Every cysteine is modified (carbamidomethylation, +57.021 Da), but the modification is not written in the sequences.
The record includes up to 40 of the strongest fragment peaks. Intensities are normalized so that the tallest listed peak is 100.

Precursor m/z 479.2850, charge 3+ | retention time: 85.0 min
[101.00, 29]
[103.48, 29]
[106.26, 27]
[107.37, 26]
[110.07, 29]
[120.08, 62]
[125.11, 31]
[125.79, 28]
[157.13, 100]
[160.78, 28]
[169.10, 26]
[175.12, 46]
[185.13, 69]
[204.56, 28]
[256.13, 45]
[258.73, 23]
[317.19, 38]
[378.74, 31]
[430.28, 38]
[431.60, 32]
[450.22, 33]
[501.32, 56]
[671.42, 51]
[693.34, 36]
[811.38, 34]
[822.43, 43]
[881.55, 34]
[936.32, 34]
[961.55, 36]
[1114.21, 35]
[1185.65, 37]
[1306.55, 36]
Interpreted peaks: 157.13: a2+, 175.12: y1+, 185.13: b2+, 256.13: int(PAS), 317.19: y3+, 430.28: y4+, 501.32: y5+, 671.42: y7+, 822.43: b9+, 881.55: y9+
Suggested sequence: ALDPASPLGLALAAR
Certainty: 99%
Mods: none
Chemical formula: C64H110N18O19
Calculated monoisotopic mass: 1434.8195 Da
Error: +9.5 ppm
Matched intensity: 42%
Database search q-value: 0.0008
Source protein: SH3 and multiple ankyrin repeat domains protein 1 (Shank1, D3YZU1)
Protein positions: 1350-1364
Taxon: Mus musculus
Measured neutral mass: 1434.833 Da
Stretches of unproven order: A1-L2, D3-S6, P7-L8

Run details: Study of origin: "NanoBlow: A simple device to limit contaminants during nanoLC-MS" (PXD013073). Species of origin: Mus musculus. Sample conditions: material: brain tryptic digest; dose: 100 ng peptide injected. Protein cleavage by trypsin. Spectra were acquired by HCD fragmentation; the instrument was Q Exactive.